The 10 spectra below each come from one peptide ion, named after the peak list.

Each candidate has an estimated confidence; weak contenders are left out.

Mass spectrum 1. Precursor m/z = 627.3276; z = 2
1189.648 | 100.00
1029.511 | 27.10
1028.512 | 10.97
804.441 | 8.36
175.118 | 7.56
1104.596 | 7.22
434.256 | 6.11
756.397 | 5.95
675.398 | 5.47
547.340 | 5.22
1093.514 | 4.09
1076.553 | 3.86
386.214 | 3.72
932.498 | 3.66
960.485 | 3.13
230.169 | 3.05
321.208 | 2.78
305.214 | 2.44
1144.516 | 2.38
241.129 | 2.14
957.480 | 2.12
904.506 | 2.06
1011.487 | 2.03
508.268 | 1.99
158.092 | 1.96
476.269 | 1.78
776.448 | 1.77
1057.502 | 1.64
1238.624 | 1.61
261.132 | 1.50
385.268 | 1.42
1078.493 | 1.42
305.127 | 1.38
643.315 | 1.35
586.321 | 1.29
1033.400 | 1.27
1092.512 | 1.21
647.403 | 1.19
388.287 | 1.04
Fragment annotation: y1-NH3+ (158.092) | y1+ (175.118) | y2-NH3+ (305.127) | whole tag (305.214) | y3-CH4SO+ (386.214) | b1+ (434.256) | b2+ (547.340) | y5-CH4SO+ (643.315) | a3+ (647.403) | b3+ (675.398) | y6-CH4SO+ (756.397) | a4+ (776.448) | b4+ (804.441) | a5+ (904.506) | b5+ (932.498)
Candidates:
1) [TMTpro]-ELQEQM[Oxidation]R 0.99
Precursor mass error: +0.0 ppm
Source protein: Golgin subfamily A member 4 (Golga4, Q91VW5)

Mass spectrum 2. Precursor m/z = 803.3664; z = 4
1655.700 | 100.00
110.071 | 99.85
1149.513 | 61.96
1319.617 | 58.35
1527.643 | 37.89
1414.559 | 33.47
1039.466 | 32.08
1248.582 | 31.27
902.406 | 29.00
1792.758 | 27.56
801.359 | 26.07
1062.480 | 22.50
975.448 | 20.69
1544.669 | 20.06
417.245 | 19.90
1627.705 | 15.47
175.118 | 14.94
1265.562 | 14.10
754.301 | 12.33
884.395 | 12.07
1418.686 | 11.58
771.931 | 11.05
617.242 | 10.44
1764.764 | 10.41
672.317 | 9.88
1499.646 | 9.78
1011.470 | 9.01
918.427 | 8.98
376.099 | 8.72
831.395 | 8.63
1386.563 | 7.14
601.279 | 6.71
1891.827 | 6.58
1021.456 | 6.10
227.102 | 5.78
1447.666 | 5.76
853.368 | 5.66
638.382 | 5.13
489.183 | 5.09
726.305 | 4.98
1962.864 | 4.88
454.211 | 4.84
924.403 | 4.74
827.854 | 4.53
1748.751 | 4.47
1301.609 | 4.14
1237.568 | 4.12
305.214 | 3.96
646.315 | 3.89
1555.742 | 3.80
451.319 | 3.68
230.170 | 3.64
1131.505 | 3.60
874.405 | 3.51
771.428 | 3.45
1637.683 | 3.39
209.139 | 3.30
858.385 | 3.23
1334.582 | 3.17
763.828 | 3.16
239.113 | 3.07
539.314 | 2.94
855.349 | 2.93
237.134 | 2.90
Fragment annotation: imm(H) (110.071) | y1+ (175.118) | internal HV-CO (209.139) | internal PE (227.102) | internal HV (237.134) | internal TH (239.113) | whole tag (305.214) | internal PEC[+45.9877] (376.099) | y3+ (417.245) | b1+ (454.211) | internal PEC[+45.9877]L (489.183) | b2+ (601.279) | internal PEC[+45.9877]LQ (617.242) | y5+ (646.315) | b3+ (672.317) | internal PEC[+45.9877]LQH (754.301) | b4+ (801.359) | y7+ (831.395) | a5+ (874.405) | b5-H2O+ (884.395) | b5+ (902.406) | y8+ (918.427) | y9+ (975.448) | a6+ (1011.470) | b6-H2O+ (1021.456) | b6+ (1039.466) | y10+ (1062.480) | y11-H2O+ (1131.505) | y11+ (1149.513) | a8+ (1237.568) | y12+ (1248.582) | b8+ (1265.562) | y13-H2O+ (1301.609) | y13+ (1319.617) | a9+ (1386.563) | b9+ (1414.559) | y14+ (1418.686) | a10+ (1499.646) | b10+ (1527.643) | y15+ (1555.742) | a11+ (1627.705) | b11-H2O+ (1637.683) | b11+ (1655.700) | a12+ (1764.764) | b12+ (1792.758) | b13+ (1891.827) | b14+ (1962.864)
Candidates:
1) [+304.2071]-C[+45.9877]FAETHPEC[+45.9877]LQHVAVSSGSGQNDLER 0.90
Source protein: GMP reductase 1 (Gmpr, Q9DCZ1)

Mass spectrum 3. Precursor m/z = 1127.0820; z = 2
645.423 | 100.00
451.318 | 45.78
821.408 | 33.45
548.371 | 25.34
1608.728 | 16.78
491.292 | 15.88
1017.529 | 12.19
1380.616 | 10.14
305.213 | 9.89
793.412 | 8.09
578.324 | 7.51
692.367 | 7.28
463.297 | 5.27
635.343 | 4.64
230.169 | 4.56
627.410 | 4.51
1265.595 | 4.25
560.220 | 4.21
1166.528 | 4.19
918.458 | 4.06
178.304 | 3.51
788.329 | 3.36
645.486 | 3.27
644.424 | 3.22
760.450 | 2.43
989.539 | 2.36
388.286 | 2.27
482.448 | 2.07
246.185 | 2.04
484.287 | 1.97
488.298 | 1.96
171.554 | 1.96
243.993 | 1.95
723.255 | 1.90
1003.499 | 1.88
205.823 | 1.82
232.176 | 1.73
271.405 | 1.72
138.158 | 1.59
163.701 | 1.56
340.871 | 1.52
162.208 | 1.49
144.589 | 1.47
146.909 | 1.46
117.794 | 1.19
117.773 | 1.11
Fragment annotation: whole tag (305.213) | y1+ (451.318) | a1+ (463.297) | b1+ (491.292) | y2+ (548.371) | internal PVC[+45.9877]VD (560.220) | b2+ (578.324) | y3-H2O+ (627.410) | b3+ (635.343) | y3+ (645.423) | b4+ (692.367) | y4+ (760.450) | a5+ (793.412) | b5+ (821.408) | b6+ (918.458) | a7+ (989.539) | b7+ (1017.529) | b8+ (1166.528) | b9+ (1265.595) | b10+ (1380.616) | b12+ (1608.728)
Candidates:
1) [+304.2071]-WSGGEPVC[+45.9877]VDIDPPK[+304.2071] 0.90
Source protein: Sushi repeat-containing protein SRPX2 (Srpx2, Q8R054)

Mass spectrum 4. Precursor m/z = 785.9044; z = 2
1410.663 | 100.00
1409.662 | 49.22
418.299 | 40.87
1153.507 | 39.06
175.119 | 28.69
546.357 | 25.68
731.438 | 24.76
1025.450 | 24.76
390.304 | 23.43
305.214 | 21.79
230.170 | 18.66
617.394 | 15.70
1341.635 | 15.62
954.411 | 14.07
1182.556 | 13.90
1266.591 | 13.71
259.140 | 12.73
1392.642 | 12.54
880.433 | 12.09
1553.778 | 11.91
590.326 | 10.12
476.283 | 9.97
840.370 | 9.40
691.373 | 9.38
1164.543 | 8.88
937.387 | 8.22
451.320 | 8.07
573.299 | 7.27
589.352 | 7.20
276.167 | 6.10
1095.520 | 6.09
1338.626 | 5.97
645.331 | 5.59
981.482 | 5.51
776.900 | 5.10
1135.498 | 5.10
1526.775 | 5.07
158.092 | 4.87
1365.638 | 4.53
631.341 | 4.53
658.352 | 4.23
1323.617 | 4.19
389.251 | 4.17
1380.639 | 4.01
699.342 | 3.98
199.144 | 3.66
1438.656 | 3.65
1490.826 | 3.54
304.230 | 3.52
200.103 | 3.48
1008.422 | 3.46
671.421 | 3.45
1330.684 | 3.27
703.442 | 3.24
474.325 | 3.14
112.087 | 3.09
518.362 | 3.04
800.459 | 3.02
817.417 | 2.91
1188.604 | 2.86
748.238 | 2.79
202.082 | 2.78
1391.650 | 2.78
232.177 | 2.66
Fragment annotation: imm(R-NH3) (112.087) | y1-NH3+ (158.092) | y1+ (175.119) | internal QA (200.103) | internal NS (202.082) | y2-NH3+ (259.140) | y2+ (276.167) | whole tag (305.214) | y3+ (389.251) | a1+ (390.304) | b1+ (418.299) | y4+ (476.283) | a2+ (518.362) | b2+ (546.357) | y5-NH3+ (573.299) | y5+ (590.326) | b3+ (617.394) | y6+ (691.373) | a4+ (703.442) | b4+ (731.438) | precursor-H2O++ (776.900) | y7+ (840.370) | b5+ (880.433) | y8-NH3+ (937.387) | y8+ (954.411) | b6+ (981.482) | y9-NH3+ (1008.422) | y9+ (1025.450) | b7+ (1095.520) | y10-H2O+ (1135.498) | y10+ (1153.507) | b8-H2O+ (1164.543) | b8+ (1182.556)
Candidates:
1) [+304.2071]-LQANC[+45.9877]TNSITR 0.90
Source protein: Transmembrane protein 120A (Tmem120a, Q8C1E7)

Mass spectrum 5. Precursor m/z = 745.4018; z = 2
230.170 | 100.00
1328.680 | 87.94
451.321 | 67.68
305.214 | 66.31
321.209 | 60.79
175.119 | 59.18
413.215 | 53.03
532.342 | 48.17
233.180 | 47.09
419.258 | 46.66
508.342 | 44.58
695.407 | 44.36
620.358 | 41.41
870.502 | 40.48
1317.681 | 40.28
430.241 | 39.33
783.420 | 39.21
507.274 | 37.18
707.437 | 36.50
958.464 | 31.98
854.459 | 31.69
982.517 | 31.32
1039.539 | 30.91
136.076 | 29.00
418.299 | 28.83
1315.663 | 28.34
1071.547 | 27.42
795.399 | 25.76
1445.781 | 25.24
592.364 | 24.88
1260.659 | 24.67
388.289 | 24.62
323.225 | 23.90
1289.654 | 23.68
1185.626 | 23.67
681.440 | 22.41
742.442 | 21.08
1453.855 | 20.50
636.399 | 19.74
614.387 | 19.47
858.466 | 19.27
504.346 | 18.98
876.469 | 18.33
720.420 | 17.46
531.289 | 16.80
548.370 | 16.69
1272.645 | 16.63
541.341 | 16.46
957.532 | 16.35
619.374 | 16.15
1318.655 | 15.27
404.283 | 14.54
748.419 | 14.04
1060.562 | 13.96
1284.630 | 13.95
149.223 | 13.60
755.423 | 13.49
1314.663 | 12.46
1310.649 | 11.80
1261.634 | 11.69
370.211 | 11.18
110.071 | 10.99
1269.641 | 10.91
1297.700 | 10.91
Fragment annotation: imm(Y) (136.076) | y1+ (175.119) | whole tag (305.214) | y4-NH3+ (413.215) | b1+ (419.258) | y4+ (430.241) | a2+ (504.346) | y5+ (531.289) | b2+ (532.342) | b3+ (695.407) | y7+ (795.399) | b4+ (858.466) | y8+ (958.464) | b6+ (1060.562) | y9+ (1071.547)
Candidates:
1) [TMTpro]-NIYYTTPASR 0.99
Precursor mass error: -0.5 ppm
Source protein: Low-density lipoprotein receptor-related protein 2 (Lrp2, A2ARV4)

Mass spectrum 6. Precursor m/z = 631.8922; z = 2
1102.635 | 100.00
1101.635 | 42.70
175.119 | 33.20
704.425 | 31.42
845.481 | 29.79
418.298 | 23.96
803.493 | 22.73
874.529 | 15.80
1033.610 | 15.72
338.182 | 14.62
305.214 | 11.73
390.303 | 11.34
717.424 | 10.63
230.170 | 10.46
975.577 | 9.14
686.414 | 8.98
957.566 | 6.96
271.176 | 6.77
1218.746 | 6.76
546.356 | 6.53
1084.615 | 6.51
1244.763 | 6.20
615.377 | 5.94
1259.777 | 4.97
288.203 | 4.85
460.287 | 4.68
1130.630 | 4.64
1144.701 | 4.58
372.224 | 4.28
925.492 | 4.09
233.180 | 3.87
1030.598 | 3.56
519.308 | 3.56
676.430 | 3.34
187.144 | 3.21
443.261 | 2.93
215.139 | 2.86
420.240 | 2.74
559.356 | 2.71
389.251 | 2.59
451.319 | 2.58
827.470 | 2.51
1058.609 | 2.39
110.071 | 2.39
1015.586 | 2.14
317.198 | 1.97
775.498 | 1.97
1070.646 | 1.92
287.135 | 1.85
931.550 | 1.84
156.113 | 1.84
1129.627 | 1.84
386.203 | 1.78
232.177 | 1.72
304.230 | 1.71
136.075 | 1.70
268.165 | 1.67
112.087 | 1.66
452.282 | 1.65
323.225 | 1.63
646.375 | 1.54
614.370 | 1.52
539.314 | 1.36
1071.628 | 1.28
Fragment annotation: imm(R-NH3) (112.087) | y1+ (175.119) | internal TL-CO (187.144) | internal TL (215.139) | y2-NH3+ (271.176) | internal QSA (287.135) | y2+ (288.203) | whole tag (305.214) | y3-NH3+ (372.224) | internal QSAV (386.203) | y3+ (389.251) | a1+ (390.303) | b1+ (418.298) | y4-NH3+ (443.261) | y4+ (460.287) | b2+ (546.356) | y5+ (559.356) | b3-H2O+ (615.377) | a4+ (676.430) | b4-H2O+ (686.414) | b4+ (704.425) | y7+ (717.424) | a5+ (775.498) | b5+ (803.493) | y8-H2O+ (827.470) | y8+ (845.481) | b6+ (874.529) | b7-H2O+ (957.566) | b7+ (975.577) | b8-H2O+ (1070.646) | b8-NH3+ (1071.628)
Candidates:
1) [TMTpro]-IQSAVATLR 0.99
Precursor mass error: +1.6 ppm
Source protein: Serine hydroxymethyltransferase, cytosolic (Shmt1, P50431)

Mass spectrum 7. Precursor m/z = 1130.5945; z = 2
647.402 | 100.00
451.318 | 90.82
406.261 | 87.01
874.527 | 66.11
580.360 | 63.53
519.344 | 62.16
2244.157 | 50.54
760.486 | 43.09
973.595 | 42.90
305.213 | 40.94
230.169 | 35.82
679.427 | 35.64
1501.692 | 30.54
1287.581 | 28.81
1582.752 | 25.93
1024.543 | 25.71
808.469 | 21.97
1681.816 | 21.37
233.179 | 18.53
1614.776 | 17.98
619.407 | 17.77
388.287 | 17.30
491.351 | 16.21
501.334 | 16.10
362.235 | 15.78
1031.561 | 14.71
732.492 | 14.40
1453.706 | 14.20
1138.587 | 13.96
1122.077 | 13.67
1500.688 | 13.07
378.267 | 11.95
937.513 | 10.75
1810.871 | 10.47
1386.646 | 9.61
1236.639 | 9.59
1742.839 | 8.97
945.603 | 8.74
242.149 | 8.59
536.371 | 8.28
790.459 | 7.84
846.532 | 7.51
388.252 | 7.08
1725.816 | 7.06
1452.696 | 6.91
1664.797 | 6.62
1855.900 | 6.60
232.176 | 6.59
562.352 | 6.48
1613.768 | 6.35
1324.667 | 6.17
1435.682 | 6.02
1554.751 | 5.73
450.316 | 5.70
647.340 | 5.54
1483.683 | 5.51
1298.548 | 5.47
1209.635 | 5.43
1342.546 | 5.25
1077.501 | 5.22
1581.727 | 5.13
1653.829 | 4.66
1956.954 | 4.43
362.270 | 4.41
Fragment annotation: internal IQ (242.149) | whole tag (305.213) | a1+ (378.267) | b1+ (406.261) | y1+ (451.318) | a2+ (491.351) | b2-H2O+ (501.334) | b2+ (519.344) | y2-H2O+ (562.352) | y2+ (580.360) | a3+ (619.407) | b3+ (647.402) | y3+ (679.427) | a4+ (732.492) | b4+ (760.486) | y4-H2O+ (790.459) | y4+ (808.469) | a5+ (846.532) | b5+ (874.527) | y5+ (937.513) | a6+ (945.603) | b6+ (973.595) | y6+ (1024.543) | precursor-NH3++ (1122.077) | y7+ (1138.587) | b8+ (1236.639) | y8+ (1287.581) | y9+ (1386.646) | b10-NH3+ (1435.682) | b10+ (1452.696) | y10+ (1500.688) | y11+ (1613.768)
Candidates:
1) [+304.2071]-TIQLNVC[+45.9877]NSEEVEK[+304.2071] 0.90
Source protein: D-beta-hydroxybutyrate dehydrogenase, mitochondrial (Bdh1, Q80XN0)

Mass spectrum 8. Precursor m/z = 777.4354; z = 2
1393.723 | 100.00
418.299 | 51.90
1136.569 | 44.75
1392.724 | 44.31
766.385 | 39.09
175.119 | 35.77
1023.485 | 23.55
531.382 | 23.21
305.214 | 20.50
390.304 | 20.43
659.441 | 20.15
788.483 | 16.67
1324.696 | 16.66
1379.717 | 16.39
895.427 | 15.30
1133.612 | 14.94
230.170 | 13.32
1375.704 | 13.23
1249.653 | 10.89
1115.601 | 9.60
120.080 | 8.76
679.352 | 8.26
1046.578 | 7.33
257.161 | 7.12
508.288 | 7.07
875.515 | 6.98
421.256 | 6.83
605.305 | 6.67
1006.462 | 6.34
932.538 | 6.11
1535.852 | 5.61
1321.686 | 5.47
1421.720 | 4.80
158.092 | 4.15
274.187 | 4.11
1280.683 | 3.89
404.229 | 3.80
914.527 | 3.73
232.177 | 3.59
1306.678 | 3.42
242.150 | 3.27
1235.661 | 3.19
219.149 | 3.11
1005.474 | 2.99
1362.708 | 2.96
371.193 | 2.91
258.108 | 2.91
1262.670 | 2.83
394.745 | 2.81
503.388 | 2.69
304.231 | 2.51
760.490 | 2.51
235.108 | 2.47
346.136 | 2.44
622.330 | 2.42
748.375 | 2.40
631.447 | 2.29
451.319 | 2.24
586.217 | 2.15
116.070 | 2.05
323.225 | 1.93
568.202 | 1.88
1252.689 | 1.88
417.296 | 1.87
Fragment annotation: imm(F) (120.080) | y1-NH3+ (158.092) | y1+ (175.119) | internal SF (235.108) | internal LQ (242.150) | y2-NH3+ (257.161) | internal QE (258.108) | y2+ (274.187) | whole tag (305.214) | internal SGNS (346.136) | internal LQE (371.193) | a1+ (390.304) | y3-NH3+ (404.229) | b1+ (418.299) | y3+ (421.256) | a2+ (503.388) | y4+ (508.288) | b2+ (531.382) | y5-NH3+ (605.305) | y5+ (622.330) | a3+ (631.447) | b3+ (659.441) | y6+ (679.352) | y7-H2O+ (748.375) | a4+ (760.490) | y7+ (766.385) | b4+ (788.483) | b5+ (875.515) | y8+ (895.427) | b6-H2O+ (914.527) | b6+ (932.538) | y9-H2O+ (1005.474) | y9-NH3+ (1006.462) | y9+ (1023.485) | b7+ (1046.578) | b8-H2O+ (1115.601) | b8+ (1133.612) | y10+ (1136.569) | a9+ (1252.689) | b9-H2O+ (1262.670) | b9+ (1280.683)
Candidates:
1) [TMTpro]-LLQESGNSFVR 0.99
Precursor mass error: +1.8 ppm
Source protein: 1-phosphatidylinositol 4,5-bisphosphate phosphodiesterase delta-1 (Plcd1, Q8R3B1)

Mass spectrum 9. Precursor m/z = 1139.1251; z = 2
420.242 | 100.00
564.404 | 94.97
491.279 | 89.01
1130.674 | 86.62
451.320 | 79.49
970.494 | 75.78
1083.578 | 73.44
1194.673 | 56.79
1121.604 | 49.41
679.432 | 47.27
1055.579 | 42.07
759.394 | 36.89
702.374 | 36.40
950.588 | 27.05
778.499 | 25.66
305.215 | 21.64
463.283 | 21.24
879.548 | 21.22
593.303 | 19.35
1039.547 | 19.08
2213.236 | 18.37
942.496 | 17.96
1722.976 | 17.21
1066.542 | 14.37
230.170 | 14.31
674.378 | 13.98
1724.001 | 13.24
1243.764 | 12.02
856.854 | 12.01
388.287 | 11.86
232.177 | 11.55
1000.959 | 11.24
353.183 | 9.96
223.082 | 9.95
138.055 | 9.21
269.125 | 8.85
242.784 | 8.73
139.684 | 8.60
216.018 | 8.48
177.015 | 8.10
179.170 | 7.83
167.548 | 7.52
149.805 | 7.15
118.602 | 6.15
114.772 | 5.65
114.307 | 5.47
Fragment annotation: internal PNG (269.125) | whole tag (305.215) | b1+ (420.242) | y1+ (451.320) | a2+ (463.283) | b2+ (491.279) | y2+ (564.404) | internal PNGPNL (593.303) | a4+ (674.378) | y3+ (679.432) | b4+ (702.374) | b5+ (759.394) | y4+ (778.499) | y5+ (879.548) | a7+ (942.496) | y6+ (950.588) | b7+ (970.494) | a8+ (1055.579) | b8-NH3+ (1066.542) | b8+ (1083.578) | y8-CH4SO+ (1130.674) | y8+ (1194.673) | y9-CH4SO+ (1243.764) | y14-CH4SO+ (1722.976)
Candidates:
1) [TMTpro]-DAPNGPNLPM[Oxidation]ATVDIK[TMTpro] 0.99
Precursor mass error: +1.1 ppm
Source protein: Actin nucleation-promoting factor WASL (Wasl, Q91YD9)

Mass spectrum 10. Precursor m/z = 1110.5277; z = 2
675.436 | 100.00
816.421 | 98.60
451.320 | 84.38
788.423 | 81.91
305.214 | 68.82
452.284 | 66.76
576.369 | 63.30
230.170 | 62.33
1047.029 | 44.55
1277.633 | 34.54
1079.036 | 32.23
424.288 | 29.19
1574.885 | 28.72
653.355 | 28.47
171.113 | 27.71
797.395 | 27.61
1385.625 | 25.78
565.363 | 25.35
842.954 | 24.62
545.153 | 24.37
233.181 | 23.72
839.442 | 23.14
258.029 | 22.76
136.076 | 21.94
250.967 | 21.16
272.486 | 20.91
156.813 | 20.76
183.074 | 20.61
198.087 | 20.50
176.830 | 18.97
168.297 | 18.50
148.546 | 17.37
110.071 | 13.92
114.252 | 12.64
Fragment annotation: imm(Y) (136.076) | whole tag (305.214) | a1+ (424.288) | y1+ (451.320) | b1+ (452.284) | y2+ (565.363) | b4+ (653.355) | a5+ (788.423) | y4-CH4SO+ (797.395) | b5+ (816.421)
Candidates:
1) [+304.2071]-FSGGYPALM[+15.9949]DC[+45.9877]M[+15.9949]NK[+304.2071] 0.90
Source protein: Protein NipSnap homolog 1 (Nipsnap1, O55125)

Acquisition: The biological source of the sample is Mus musculus. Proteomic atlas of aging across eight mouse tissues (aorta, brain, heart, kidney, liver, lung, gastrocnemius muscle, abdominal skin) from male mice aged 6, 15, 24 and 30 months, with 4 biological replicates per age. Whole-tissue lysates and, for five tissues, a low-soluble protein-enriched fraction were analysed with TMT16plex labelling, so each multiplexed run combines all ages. The digestion used trypsin. Data were collected on Orbitrap Fusion Lumos.